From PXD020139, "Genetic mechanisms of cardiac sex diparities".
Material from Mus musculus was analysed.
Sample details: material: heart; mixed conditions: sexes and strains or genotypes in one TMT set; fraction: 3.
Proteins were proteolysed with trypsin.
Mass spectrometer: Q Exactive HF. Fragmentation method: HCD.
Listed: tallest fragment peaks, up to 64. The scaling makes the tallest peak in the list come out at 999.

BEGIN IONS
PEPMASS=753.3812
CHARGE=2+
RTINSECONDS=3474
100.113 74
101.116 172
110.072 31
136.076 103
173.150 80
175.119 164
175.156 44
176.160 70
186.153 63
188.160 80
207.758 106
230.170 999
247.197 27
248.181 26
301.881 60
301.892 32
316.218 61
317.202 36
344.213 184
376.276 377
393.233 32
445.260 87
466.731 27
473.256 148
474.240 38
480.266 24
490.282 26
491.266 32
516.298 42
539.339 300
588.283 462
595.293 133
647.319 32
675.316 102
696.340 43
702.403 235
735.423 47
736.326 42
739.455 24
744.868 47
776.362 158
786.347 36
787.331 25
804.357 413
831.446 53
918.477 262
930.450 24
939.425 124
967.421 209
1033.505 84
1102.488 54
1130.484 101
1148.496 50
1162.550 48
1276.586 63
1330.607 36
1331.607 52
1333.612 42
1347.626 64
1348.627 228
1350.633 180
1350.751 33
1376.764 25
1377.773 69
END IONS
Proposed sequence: [TMT6plex]-NEDSEYYK[TMT6plex] (firm, 99%)
Mods: a TMT 6/10/11-plex tag on the N-terminus and a TMT 6/10/11-plex tag on K8
Molecular formula: C61[13C]8H102N12[15N]2O23
Calculated mass: 1504.7451 Da
Error: +1.8 ppm
Cleavages seen: 7 of 7
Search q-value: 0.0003
Precursor neutral mass: 1504.748 Da
Stretches of unproven order: none
Explained peaks: {"376.276": "y1", "539.339": "y2", "702.403": "y3", "831.446": "y4", "918.477": "y5", "1033.505": "y6", "1162.550": "y7", "344.213": "b1", "473.256": "b2", "588.283": "b3", "675.316": "b4", "804.357": "b5", "967.421": "b6", "1130.484": "b7", "786.347": "b5-H2O", "787.331": "b5-NH3", "316.218": "a1", "445.260": "a2", "647.319": "a4", "776.362": "a5", "939.425": "a6", "1102.488": "a7", "744.868": "prec-NH3 2+", "136.076": "immonium Y", "230.170": "intact tag"}